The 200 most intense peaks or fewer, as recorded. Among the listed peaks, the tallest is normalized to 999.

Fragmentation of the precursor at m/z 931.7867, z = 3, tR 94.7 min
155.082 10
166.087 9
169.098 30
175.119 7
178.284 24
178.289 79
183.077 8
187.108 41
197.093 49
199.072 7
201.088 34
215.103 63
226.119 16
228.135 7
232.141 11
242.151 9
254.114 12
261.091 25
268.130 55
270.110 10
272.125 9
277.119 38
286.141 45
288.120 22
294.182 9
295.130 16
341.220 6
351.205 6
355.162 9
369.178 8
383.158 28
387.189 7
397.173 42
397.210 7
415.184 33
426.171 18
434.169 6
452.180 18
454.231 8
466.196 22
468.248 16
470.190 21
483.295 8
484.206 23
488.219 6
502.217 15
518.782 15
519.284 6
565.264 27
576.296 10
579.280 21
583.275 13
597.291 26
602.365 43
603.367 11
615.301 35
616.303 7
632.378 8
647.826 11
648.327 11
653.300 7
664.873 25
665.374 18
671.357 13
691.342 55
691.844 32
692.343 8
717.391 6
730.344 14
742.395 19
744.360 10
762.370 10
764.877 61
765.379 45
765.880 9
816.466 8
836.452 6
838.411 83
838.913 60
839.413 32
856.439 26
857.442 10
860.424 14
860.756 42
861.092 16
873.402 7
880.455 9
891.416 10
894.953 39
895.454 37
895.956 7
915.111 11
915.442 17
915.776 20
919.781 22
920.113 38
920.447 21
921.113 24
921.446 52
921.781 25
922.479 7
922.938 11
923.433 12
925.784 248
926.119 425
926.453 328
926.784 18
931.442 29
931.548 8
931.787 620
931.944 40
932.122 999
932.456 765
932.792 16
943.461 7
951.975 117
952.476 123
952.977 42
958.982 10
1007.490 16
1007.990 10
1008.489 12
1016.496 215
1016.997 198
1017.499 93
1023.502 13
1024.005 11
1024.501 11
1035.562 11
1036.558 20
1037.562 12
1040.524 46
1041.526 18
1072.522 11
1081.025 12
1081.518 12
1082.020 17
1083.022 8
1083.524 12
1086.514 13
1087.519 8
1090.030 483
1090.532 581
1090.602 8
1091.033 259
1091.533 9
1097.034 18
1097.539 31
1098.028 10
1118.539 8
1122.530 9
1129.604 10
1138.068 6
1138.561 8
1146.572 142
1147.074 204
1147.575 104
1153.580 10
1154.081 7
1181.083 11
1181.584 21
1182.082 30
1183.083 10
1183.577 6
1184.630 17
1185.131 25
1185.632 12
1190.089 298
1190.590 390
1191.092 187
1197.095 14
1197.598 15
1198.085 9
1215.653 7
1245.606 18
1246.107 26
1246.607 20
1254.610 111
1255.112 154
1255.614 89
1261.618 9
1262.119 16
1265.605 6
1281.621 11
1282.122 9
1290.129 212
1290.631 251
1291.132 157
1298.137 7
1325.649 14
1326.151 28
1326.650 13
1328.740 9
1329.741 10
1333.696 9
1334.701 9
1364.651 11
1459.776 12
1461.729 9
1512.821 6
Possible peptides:
1) E(me)AAESLFENLFFSE(me)DRYDLSAVGR 0.85
Modifications: methylation on E1 and methylation on E14
Calculated mass: 2792.3293 Da
Precursor error: +3.2 ppm
Explained intensity: 87%
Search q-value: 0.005
Measured neutral mass: 2792.338 Da
Annotated peaks:
ion	m/z
y1	175.119
internal-AE-18	183.077
a2	187.108
b2-18	197.093
internal-AE	201.088
b2	215.103
internal-NL	228.135
y2	232.141
internal-AAE-18	254.114
b3-18	268.130
internal-AES-18	270.110
internal-AAE	272.125
internal-FE	277.119
b3	286.141
internal-AES	288.120
a4	387.189
b4-18	397.173
b4	415.184
b5-18	484.206
b5	502.217
y9^2	518.782
y9^2 M+1	519.284
y10^2	576.296
b6-18	597.291
y6	602.365
y6 M+1	603.367
b6	615.301
b6 M+1	616.303
y11^2	647.826
y11^2 M+1	648.327
y12^2	691.342
y12^2 M+1	691.844
y12^2 M+2	692.343
y7	717.391
b7-18	744.360
b7	762.370
y13^2	764.877
y13^2 M+1	765.379
y13^2 M+2	765.880
y14^2	838.411
y14^2 M+1	838.913
y14^2 M+2	839.413
y22^3	860.424
y22^3 M+1	860.756
y22^3 M+2	861.092
b8-18	873.402
y8	880.455
b8	891.416
y15^2	894.953
y15^2 M+1	895.454
y15^2 M+2	895.956
p-18^3	925.784
p-18^3 M+1	926.119
p-18^3 M+2	926.453
p-18^3 M+3	926.784
p^3	931.787
p^3 M+1	932.122
p^3 M+2	932.456
p^3 M+3	932.792
y16-17^2	943.461
y16^2	951.975
y16^2 M+1	952.476
y16^2 M+2	952.977
y17-18^2	1007.490
y17-18^2 M+1	1007.990
y17-18^2 M+2	1008.489
y17^2	1016.496
y17^2 M+1	1016.997
y17^2 M+2	1017.499
y9	1036.558
y9 M+1	1037.562
y18-18^2	1081.025
y18-18^2 M+1	1081.518
y18-18^2 M+2	1082.020
y18^2	1090.030
y18^2 M+1	1090.532
y18^2 M+2	1091.033
y18^2 M+3	1091.533
b10	1118.539
y19-17^2	1138.068
y19-17^2 M+1	1138.561
y19^2	1146.572
y19^2 M+1	1147.074
y19^2 M+2	1147.575
y20-18^2	1181.083
y20-17^2	1181.584
y20-17^2 M+1	1182.082
y20^2	1190.089
y20^2 M+1	1190.590
y20^2 M+2	1191.092
y21-18^2	1245.606
y21-18^2 M+1	1246.107
y21-18^2 M+2	1246.607
y21^2	1254.610
y21^2 M+1	1255.112
y21^2 M+2	1255.614
b11	1265.605
b22^2	1281.621
b22^2 M+1	1282.122
y22^2	1290.129
y22^2 M+1	1290.631
y22^2 M+2	1291.132
y23^2	1325.649
y23^2 M+1	1326.151
y23^2 M+2	1326.650
y12-17	1364.651

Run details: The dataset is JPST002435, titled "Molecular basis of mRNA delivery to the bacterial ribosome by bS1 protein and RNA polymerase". Source organism: Escherichia coli. Proteolysis: trypsin. Fragmentation was carried out by HCD, with Orbitrap Fusion Lumos as the instrument.